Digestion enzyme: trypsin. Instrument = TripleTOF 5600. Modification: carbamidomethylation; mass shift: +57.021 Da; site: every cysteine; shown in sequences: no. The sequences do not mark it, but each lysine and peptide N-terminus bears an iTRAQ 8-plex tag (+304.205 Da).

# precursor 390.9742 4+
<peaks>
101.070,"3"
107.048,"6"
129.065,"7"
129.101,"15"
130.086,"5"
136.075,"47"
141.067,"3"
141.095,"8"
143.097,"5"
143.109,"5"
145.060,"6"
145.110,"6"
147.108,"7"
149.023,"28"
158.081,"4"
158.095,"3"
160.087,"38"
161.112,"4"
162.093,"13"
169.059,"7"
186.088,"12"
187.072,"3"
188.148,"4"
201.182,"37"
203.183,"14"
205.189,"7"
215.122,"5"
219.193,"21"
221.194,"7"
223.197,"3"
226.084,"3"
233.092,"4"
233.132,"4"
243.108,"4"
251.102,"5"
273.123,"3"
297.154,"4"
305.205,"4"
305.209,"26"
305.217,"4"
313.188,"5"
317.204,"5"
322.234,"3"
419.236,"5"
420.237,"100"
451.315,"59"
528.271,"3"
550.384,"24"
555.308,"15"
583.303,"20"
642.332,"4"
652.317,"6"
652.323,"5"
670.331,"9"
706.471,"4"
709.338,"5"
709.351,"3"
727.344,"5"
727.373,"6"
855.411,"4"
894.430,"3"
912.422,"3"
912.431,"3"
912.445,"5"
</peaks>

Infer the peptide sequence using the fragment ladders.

From precursor m/z 390.9742 and charge 4+, the neutral mass comes to 1559.868 Da.

y series from the C-terminal end, starting value H2O + H+ (19.018):
y1 451.315: +432.297 = K(+304.21)
y2 550.384: +99.069 = V
y(n) 706.471: +156.087 = maybe R, or G + V; order not shown
How far from the last y ion to MH+? 854.40 = residues left unassigned

For the b series, read from the N-terminus and start from a proton (1.007):
b1 420.237: +419.230 = D with the terminal +304.21
b2 583.303: +163.066 = Y
b3 670.331: +87.028 = S
b5 855.411: +185.080 = maybe A + N, or G + Q; order not shown
b6 912.431: +57.020 = G
Mass difference, last b ion to MH+ minus H2O: 630.43 = residues left unassigned

The complement of y 550.384 lies 99.07 from b 912.431: V

Sequence with mass gaps: DYS<185.080>GVVK.

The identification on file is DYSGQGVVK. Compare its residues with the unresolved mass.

185.080 Da is GQ, whose residues add up to 185.080.
Total: 1559.877 Da calculated, 1559.868 Da from the precursor.

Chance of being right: 0.99
Peak labels:
- 451.315: y1
- 550.384: y2
- 706.471: y4
- 420.237: b1
- 583.303: b2
- 670.331: b3
- 855.411: b5
- 912.431: b6
- 652.323: b3-H2O
- 709.338: b4-H2O
- 555.308: a2
- 642.332: a3
- 145.060: int. SG
- 186.088: int. GQ
- 233.092: int. YS-H2O
- 243.108: int. GQG
- 251.102: int. YS
- 101.070: Q immonium
- 136.075: Y immonium
- 305.209: intact tag